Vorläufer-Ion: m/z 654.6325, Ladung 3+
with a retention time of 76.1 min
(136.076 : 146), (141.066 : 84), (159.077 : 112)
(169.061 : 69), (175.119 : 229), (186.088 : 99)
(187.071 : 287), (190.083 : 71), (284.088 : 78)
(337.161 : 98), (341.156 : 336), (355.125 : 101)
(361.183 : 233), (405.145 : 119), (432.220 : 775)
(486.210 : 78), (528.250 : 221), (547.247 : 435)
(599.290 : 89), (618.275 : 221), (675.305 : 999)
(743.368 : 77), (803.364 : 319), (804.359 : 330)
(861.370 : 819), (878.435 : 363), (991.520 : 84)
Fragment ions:
175.12	y1
361.18	y3
432.22	y4
547.25	y5
675.31	y7
861.37	y9
187.07	b2
803.36	b8
486.21	y10-H2O(2+)
169.06	b2-H2O
528.25	b5-H2O
599.29	b6-H2O
159.08	a2
186.09	int. GQ
405.15	int. M[+15.9949]AAD
Peptide: EGVLM[+15.9949]AADLGQGEGADAGER
Assignment confidence: confident
Other contenders: none close
PTMs: oxidation on M5 | Elemental formula: C78H128N24O33S | Matched intensity: 71% | Bond coverage: 8 of 19 | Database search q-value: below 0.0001 | Precursor neutral mass: 1960.876 Da | Stretches of unproven order: E1-G2, V3-D8, L9-Q11, G12-E13, G14-A15, G18-E19

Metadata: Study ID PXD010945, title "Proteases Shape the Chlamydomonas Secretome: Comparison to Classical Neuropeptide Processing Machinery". The sample was obtained from Chlamydomonas reinhardtii. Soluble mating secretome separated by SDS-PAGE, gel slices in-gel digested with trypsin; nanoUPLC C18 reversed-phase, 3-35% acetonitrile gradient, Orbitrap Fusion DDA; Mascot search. Experimental condition: material: soluble secretome of mating gametes; extract: SDS-PAGE gel slice, tryptic digest. Peptides were generated by digestion with trypsin. Run on Orbitrap Fusion.